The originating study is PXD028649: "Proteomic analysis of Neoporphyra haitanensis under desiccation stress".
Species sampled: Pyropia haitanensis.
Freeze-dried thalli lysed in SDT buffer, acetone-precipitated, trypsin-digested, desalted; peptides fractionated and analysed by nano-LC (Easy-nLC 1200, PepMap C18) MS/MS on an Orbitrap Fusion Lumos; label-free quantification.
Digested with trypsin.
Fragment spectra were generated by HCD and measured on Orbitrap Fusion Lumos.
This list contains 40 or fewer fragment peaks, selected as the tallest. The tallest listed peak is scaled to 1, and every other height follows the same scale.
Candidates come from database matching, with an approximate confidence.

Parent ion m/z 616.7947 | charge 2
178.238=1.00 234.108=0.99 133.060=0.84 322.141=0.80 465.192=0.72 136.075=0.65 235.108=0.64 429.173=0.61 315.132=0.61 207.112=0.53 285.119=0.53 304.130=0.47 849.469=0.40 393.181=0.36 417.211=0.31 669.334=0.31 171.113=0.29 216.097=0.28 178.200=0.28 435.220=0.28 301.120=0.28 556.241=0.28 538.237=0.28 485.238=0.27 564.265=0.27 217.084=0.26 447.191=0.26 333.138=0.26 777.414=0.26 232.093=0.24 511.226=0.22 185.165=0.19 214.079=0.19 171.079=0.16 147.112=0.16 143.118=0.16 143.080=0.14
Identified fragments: {"y1 +N": 133.06, "y2 +T": 234.11, "y5 +SGS": 465.19, "y6 +V": 564.27, "b2 +YA": 235.11, "b3 +S": 322.14, "b5 +YA": 556.24, "b6 +L": 669.33, "y2-H2O": 216.10, "y2-NH3": 217.08, "y5-H2O": 447.19, "b3-H2O": 304.13, "b5-H2O": 538.24, "a2": 207.11, "internal SGS": 232.09, "internal SGST": 333.14, "internal ASYA": 393.18, "Y immonium": 136.08}
Peptide call: YASYALVSGSTN, 0.99
PTMs: none | Chemical formula: C54H81N13O20 | Calculated mass: 1231.5721 Da | Error: +2.2 ppm | Bonds covered: 7 of 11 | Measured neutral mass: 1231.575 Da | Peptide ends: one end was not made by the enzyme